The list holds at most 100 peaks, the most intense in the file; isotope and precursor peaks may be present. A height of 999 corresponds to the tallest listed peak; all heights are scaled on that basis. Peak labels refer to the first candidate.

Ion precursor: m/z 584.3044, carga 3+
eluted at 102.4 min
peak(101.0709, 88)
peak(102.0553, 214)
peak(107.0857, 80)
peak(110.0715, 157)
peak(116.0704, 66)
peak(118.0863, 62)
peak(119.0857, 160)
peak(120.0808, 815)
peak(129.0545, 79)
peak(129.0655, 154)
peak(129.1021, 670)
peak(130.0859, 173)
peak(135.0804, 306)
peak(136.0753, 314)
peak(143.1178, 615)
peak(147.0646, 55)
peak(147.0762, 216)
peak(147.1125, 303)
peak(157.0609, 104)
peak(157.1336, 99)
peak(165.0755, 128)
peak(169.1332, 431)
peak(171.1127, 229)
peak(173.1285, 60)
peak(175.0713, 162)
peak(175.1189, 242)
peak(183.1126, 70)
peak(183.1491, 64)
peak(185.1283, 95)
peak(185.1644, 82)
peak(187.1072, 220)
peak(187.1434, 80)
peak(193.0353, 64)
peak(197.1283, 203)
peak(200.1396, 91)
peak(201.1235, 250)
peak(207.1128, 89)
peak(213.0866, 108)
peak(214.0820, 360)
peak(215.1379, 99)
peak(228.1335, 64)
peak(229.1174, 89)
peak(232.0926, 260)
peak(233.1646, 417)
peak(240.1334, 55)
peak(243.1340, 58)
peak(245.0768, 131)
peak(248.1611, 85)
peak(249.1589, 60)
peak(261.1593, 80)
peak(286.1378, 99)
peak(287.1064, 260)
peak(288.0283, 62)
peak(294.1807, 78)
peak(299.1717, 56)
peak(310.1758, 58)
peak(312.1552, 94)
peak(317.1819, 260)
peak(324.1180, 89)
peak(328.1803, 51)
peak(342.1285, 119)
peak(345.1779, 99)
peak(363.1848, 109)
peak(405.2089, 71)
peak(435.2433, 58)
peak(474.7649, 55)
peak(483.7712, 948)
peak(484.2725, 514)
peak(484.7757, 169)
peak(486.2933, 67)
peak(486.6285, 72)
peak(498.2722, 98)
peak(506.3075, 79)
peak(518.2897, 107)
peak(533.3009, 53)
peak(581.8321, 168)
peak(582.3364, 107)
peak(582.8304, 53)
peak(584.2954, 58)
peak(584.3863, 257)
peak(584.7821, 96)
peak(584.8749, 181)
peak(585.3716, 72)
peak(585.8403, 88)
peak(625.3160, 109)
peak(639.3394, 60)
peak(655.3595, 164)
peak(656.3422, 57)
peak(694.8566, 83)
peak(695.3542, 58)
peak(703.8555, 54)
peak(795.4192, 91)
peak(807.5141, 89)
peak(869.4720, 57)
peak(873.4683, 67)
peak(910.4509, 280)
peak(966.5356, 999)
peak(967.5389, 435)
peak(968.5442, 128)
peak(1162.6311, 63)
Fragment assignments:
175.12	y1
405.21	y3
518.29	y4
655.36	y5
328.18	y5++
869.47	y7
435.24	y7++
966.54	y8
483.77	y8++
533.30	y9++
581.83	y10++
639.34	y11++
703.86	y12++
175.07	b2
232.09	b3
345.18	b4
474.76	y8-H2O++
694.86	y12-H2O++
157.06	b2-H2O
214.08	b3-H2O
147.08	a2
317.18	a4
294.18	internal PVP
312.16	internal DPV
324.12	internal EDP-H2O
342.13	internal EDP
102.06	imm E
110.07	imm H
484.27	y8++ iso1
484.78	y8++ iso2
582.34	y10++ iso1
695.35	y12-H2O++ iso1
967.54	y8 iso1
968.54	y8 iso2
What it could be:
- SSGIEDPVPTLHLTER, firm
Elemental formula: C75H123N21O27
Monoisotopic mass: 1749.8897 Da
Precursor mass error: +0.9 ppm
Matched intensity: 41%
Bond coverage: 12 of 15
Protein match: CCR4-NOT transcription complex subunit 3 (CNOT3, O75175)
Protein positions: 553-568
Protein's organism: Homo sapiens

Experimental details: Sampled organism(s): Homo sapiens. Sample details: strain: primary erythroid progenitor (CFU-E) cells; material: whole cell lysate; clinical group: healthy donor; treatment: unstimulated, growth factor deprived; method: label-free LC-MS/MS, Q Exactive. The fragments were produced by HCD.